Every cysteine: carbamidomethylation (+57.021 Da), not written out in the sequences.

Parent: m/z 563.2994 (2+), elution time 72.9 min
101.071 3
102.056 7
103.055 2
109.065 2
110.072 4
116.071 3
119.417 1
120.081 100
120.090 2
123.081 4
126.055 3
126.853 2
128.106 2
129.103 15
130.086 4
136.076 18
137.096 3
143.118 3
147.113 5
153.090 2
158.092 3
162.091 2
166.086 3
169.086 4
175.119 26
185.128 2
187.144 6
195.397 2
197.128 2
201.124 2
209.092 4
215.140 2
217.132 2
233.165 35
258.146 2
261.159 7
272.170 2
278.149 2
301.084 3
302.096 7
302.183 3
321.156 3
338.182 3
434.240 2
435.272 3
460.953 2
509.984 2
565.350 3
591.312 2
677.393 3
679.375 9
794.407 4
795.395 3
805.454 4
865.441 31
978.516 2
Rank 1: FLADDILYR
Confidence in the match: almost certain
Modified residues: none
Molecular formula: C53H80N12O15
Share of listed intensity explained: 66%
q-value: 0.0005
Taxon: Phaeodactylum tricornutum
Order taken from the database: D5-L7
Peak annotations: 120.081 imm F; 136.076 imm Y; 158.092 y(1)-NH3; 175.119 y(1); 185.128 LA internal; 233.165 a(2); 261.159 b(2); 302.096 ADD internal; 321.156 y(2)-NH3; 338.182 y(2); 434.240 y(3)-NH3; 679.375 y(5); 794.407 y(6); 865.441 y(7); 978.516 y(8)

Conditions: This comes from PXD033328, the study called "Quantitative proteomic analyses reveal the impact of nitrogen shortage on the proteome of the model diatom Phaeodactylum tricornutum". Species sampled: Phaeodactylum tricornutum. The protein sample was treated with trypsin for digestion. Spectra were acquired by HCD fragmentation; the instrument was Q Exactive HF.